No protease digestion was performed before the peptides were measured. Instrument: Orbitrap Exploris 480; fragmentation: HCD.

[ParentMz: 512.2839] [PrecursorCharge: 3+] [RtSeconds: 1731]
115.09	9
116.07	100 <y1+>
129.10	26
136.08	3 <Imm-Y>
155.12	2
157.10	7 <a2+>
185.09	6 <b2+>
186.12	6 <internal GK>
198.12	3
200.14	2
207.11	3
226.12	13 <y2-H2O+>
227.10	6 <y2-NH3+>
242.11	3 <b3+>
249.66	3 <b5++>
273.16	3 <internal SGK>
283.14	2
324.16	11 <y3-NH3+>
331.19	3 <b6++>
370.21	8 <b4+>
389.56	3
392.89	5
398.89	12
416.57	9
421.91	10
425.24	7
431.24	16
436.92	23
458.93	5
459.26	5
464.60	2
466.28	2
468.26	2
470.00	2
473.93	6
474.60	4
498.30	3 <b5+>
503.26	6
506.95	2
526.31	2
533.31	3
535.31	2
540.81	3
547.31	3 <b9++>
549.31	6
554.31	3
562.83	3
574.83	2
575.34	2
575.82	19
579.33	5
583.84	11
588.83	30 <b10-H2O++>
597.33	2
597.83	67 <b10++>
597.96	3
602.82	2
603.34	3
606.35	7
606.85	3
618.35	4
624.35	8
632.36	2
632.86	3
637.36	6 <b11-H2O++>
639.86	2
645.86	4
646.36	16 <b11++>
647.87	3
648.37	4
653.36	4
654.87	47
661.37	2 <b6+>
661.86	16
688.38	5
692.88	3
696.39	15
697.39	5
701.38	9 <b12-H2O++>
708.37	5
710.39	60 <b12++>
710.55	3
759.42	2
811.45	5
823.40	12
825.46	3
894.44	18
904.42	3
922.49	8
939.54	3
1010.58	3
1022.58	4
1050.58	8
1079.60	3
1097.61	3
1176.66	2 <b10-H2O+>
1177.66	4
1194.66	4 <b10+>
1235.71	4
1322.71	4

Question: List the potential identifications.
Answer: PSGKKYLRYTPQP - almost certain